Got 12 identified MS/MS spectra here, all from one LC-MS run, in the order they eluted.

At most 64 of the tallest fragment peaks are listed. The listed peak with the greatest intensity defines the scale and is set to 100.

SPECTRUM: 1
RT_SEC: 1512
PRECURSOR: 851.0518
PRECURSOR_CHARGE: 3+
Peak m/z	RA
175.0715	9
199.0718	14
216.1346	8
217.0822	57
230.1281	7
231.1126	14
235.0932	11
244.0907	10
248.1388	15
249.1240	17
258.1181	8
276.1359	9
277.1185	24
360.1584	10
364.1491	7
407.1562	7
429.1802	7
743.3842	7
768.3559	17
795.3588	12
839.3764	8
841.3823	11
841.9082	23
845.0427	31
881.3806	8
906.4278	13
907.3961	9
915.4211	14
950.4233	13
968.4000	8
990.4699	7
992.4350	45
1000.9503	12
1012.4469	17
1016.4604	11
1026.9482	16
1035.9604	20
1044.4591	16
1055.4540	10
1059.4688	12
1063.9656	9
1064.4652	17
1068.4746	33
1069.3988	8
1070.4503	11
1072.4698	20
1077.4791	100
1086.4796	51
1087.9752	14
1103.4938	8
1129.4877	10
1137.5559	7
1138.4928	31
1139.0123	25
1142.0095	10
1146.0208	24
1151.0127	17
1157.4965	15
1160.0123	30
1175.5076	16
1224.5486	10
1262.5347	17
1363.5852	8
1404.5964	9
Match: QFTSSTSYNRGDSTFESKSYKM, probable, 90%
Peak assignments:
mz,ion
992.4350,y17-NH3 2+
845.0427,p-H2O 3+
1138.4928,y20 2+
1035.9604,y18-NH3 2+
768.3559,y13 2+
1012.4469,b18 2+
1044.4591,y18 2+
248.1388,a2
1087.9752,y19 2+
950.4233,y16 2+
1000.9503,y17 2+
1129.4877,y20-H2O 2+
360.1584,b3-NH3
276.1359,b2
1103.4938,y9-NH3
258.1181,b2-H2O
743.3842,y6
364.1491,internal FES

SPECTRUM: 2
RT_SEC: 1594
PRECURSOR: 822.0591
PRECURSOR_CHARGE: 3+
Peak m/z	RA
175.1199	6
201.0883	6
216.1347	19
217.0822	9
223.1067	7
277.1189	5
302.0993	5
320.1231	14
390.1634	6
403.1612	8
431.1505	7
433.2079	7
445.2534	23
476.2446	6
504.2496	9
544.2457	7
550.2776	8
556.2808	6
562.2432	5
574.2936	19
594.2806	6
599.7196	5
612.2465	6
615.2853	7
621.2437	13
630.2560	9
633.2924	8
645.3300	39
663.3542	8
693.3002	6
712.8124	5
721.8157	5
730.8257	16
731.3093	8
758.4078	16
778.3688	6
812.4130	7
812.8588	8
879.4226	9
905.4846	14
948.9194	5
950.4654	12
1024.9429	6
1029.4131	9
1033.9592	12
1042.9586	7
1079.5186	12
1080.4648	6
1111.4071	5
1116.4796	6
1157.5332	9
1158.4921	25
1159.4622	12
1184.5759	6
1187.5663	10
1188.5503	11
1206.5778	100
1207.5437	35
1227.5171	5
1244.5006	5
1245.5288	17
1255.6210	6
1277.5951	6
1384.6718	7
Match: SDKREQISENPTEATDIGFGNR, probable, 90%
Peak assignments:
mz,ion
950.4654,y9
1079.5186,y10
1187.5663,b10
879.4226,y8
550.2776,y5
663.3542,y6
175.1199,y1
594.2806,b10 2+
1277.5951,y12
778.3688,y7

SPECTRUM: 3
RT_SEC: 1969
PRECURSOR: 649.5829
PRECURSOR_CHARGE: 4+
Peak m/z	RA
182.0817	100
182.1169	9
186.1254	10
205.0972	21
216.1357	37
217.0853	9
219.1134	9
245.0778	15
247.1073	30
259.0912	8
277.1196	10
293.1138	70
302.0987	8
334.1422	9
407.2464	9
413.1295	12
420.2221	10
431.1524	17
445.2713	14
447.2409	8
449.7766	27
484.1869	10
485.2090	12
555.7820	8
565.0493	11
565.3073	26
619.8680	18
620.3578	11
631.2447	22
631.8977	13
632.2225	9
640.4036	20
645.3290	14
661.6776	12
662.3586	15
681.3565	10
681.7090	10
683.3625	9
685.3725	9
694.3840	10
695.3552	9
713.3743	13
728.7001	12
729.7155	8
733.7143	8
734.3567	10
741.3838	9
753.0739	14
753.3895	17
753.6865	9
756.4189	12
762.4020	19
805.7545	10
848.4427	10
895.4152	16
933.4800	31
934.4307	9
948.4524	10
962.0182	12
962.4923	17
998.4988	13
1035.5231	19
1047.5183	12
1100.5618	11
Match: SKGFGGKYGIDKDKVDKSAVGFEY, probable, 90%
Peak assignments:
mz,ion
182.0817,y1
293.1138,y2-H2O
216.1357,b2
762.4020,b22 3+
662.3586,b7
645.3290,y17 3+
713.3743,b21 3+
848.4427,b16 2+
420.2221,b4
694.3840,b20 3+
334.1422,internal GFE
741.3838,b14 2+
555.7820,b11 2+

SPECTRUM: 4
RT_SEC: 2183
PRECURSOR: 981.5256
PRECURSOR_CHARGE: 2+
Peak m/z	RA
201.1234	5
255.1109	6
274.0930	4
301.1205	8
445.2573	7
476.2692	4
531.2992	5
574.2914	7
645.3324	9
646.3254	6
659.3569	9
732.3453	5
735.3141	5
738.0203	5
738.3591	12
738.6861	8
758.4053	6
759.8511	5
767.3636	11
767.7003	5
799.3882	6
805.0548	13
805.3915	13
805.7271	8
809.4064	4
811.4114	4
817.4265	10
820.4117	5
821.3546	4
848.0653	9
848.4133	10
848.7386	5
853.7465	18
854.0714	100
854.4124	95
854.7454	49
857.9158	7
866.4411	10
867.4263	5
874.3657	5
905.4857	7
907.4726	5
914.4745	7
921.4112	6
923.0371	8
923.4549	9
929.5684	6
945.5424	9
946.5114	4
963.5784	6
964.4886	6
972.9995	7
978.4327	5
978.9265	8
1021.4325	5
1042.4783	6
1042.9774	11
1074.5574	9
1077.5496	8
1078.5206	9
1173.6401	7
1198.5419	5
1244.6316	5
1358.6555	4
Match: RQFVQSAKEVANSTANLV, probable, 90%
Peak assignments:
mz,ion
866.4411,b16 2+
817.4265,b7
659.3569,b5
945.5424,b8
1074.5574,b9
1173.6401,b10
914.4745,b17-NH3 2+
857.9158,b16-NH3 2+
972.9995,p-NH3 2+
531.2992,b4
809.4064,b15 2+

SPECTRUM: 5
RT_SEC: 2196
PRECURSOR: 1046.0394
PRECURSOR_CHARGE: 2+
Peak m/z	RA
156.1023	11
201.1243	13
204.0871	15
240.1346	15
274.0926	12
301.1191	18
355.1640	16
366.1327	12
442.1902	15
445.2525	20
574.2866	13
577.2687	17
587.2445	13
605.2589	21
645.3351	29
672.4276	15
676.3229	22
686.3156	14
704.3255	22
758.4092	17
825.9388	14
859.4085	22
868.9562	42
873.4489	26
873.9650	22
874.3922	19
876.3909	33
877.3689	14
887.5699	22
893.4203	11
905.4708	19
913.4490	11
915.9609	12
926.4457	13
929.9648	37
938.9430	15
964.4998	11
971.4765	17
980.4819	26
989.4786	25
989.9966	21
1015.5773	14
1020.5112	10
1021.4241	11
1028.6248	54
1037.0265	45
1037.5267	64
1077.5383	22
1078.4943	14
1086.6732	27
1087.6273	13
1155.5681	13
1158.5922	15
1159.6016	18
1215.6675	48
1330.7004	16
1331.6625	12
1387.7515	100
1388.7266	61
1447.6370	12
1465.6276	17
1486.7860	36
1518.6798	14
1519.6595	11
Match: [Gln->pyro-Glu]-QKDSYVGDEAQSKRGILTL, confident, 99%
Peak assignments:
mz,ion
1387.7515,y13
1037.5267,p-NH3 2+
1037.0265,p-H2O 2+
868.9562,y16 2+
929.9648,b17 2+
1086.6732,y10
980.4819,b18 2+
704.3255,b6
887.5699,y8
605.2589,b5
971.4765,b18-H2O 2+
355.1640,b3
240.1346,b2
672.4276,y6
442.1902,b4
686.3156,b6-H2O
587.2445,b5-H2O

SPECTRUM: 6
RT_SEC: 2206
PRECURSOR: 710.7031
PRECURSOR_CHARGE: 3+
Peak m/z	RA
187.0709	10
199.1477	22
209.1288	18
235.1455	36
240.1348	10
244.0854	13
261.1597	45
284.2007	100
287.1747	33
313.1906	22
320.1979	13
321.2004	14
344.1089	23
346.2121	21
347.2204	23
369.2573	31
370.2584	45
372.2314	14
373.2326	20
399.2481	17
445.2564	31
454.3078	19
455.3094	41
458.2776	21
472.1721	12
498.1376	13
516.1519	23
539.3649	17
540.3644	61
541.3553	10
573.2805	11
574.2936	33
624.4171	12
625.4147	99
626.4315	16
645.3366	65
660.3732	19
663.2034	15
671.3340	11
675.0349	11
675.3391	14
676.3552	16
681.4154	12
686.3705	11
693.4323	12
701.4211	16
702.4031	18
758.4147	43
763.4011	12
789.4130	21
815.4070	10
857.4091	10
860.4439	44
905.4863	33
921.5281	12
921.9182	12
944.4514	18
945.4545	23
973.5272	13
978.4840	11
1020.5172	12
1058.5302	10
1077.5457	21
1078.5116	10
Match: KTIDDLEEKLAQAKEENVG, probable, 90%
Peak assignments:
mz,ion
945.4545,y9
944.4514,b8
675.3391,y6
573.2805,b5
978.4840,b17 2+
686.3705,b6
857.4091,y8-NH3
815.4070,b7
1058.5302,y10

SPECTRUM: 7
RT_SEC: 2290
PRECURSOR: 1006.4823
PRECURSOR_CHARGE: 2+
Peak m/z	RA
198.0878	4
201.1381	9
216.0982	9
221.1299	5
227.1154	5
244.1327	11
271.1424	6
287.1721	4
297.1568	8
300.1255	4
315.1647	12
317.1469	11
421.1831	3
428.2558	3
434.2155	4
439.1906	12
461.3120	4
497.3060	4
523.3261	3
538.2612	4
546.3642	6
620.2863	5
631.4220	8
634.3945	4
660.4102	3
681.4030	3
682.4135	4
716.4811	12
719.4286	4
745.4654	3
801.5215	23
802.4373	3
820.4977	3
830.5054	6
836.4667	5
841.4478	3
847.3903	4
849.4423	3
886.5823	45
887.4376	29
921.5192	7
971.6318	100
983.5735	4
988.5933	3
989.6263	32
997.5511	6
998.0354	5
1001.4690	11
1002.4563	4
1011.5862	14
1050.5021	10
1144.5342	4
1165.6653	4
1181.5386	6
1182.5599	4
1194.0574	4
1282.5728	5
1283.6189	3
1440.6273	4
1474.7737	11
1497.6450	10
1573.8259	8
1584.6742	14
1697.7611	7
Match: NTVLSGGTTMYPGIADRMQ, confident, 99%
Peak assignments:
mz,ion
887.4376,y8
315.1647,b3
1050.5021,y9
216.0982,b2
297.1568,b3-H2O
1181.5386,y10
1282.5728,y11
620.2863,y5
434.2155,y3
198.0878,b2-H2O
287.1721,a3
428.2558,b4

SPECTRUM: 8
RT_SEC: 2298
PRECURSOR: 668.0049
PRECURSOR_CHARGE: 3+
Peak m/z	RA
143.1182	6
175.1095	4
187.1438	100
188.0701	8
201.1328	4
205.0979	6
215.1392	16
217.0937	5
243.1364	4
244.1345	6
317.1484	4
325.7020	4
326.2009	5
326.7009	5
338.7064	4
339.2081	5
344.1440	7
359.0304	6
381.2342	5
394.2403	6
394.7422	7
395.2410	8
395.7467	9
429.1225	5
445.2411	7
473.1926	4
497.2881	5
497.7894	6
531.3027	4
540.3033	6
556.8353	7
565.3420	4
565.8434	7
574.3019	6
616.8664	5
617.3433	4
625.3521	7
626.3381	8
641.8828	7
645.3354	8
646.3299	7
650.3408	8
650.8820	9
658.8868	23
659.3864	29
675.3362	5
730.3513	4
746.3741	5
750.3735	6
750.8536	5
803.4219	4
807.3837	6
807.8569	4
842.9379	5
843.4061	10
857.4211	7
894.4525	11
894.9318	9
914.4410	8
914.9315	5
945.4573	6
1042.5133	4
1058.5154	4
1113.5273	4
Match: TIDDLEEKLAQAKEENVG, probable, 90%
Peak assignments:
mz,ion
187.1438,a2
215.1392,b2
894.4525,y16 2+
914.4410,b16 2+
344.1440,internal IDD
857.4211,b15 2+
945.4573,y9
746.3741,y7
675.3362,y6
175.1095,y2
473.1926,internal DDLE

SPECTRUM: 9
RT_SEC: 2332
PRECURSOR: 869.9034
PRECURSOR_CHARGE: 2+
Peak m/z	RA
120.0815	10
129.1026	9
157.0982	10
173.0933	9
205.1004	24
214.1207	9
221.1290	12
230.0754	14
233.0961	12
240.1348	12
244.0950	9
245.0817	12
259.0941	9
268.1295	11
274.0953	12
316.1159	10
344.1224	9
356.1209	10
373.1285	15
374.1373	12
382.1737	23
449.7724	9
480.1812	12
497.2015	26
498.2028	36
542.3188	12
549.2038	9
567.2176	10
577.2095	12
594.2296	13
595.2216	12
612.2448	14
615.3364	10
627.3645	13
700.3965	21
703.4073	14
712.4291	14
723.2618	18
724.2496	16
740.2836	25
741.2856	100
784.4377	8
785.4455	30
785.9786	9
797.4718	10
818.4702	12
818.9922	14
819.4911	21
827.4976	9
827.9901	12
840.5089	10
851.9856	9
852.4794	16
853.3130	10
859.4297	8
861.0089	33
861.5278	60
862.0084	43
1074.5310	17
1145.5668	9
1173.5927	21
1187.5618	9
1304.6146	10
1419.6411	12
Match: TMEELVRSQVMDEAT, probable, 90%
Peak assignments:
mz,ion
205.1004,a2
1173.5927,b10
1074.5310,b9
233.0961,b2
1419.6411,b12
1304.6146,b11
173.0933,y2-H2O
344.1224,b3-H2O
859.4297,b7

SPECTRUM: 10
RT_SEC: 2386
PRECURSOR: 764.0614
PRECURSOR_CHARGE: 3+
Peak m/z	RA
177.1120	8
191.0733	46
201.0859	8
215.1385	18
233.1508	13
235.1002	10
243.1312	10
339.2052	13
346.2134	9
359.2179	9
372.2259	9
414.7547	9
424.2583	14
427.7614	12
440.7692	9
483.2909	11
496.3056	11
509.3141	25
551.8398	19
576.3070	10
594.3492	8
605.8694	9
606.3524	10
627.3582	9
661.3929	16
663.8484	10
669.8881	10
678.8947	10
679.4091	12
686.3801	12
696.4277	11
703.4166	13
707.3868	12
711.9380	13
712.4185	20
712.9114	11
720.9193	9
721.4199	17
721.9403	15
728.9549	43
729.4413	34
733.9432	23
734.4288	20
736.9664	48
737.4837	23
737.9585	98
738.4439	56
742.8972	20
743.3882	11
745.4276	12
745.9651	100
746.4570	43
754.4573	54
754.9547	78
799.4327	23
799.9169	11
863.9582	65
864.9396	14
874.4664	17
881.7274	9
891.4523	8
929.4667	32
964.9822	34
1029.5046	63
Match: ASRDQKKTQEQLALEMAELT, probable, 90%
Peak assignments:
mz,ion
863.9582,b15 2+
1029.5046,b18 2+
964.9822,b17 2+
929.4667,b16 2+
799.4327,b14 2+
742.8972,b13 2+
215.1385,y2-H2O
233.1508,y2
707.3868,b12 2+

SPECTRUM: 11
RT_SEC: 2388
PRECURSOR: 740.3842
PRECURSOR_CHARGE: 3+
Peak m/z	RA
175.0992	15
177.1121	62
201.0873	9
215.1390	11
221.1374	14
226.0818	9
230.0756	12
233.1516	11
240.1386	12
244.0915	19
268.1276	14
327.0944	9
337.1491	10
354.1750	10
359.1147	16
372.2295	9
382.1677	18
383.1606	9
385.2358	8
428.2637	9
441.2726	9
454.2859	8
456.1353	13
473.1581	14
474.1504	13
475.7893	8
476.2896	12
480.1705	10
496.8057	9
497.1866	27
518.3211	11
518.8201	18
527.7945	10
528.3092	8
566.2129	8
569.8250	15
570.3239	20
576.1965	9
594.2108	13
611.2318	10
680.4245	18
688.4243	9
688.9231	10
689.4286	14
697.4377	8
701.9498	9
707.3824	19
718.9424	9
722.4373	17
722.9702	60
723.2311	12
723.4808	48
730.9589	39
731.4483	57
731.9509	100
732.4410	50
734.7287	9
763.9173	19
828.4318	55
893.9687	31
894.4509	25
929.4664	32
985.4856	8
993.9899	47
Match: SRDQKKTQEQLALEMAELT, probable, 90%
Peak assignments:
mz,ion
828.4318,b14 2+
993.9899,b17 2+
929.4664,b16 2+
893.9687,b15 2+
707.3824,b12 2+
763.9173,b13 2+
215.1390,y2-H2O
233.1516,y2
985.4856,b17-NH3 2+

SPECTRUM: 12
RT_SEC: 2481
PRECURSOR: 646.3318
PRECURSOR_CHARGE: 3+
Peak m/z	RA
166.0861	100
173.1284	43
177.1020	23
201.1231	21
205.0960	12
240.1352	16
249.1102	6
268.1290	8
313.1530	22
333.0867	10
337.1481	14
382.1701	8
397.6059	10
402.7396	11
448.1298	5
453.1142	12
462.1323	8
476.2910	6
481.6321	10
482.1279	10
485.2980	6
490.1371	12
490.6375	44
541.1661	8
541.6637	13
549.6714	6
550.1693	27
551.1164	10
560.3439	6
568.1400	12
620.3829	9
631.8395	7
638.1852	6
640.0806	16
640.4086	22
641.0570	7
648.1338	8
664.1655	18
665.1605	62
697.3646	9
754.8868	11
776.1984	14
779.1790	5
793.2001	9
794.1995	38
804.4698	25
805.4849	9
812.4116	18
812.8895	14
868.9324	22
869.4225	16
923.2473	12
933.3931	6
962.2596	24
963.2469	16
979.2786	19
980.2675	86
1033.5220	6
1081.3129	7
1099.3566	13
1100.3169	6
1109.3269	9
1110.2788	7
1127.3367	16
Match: SLLDDMTKNDPFKARVS, probable, 90%
Peak assignments:
mz,ion
173.1284,a2
804.4698,y7
868.9324,y15 2+
201.1231,b2
402.7396,y7 2+
754.8868,y13 2+
697.3646,y12 2+
631.8395,y11 2+
560.3439,y5
1033.5220,y9

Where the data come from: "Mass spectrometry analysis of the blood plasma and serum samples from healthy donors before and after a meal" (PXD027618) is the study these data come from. organism=Homo sapiens. Recorded for this sample: material: blood serum; clinical group: healthy; extract: endogenous peptides (below 10 kDa ultrafiltrate, C18 desalted). The workflow contained no protease digestion step. Measured on Q Exactive HF.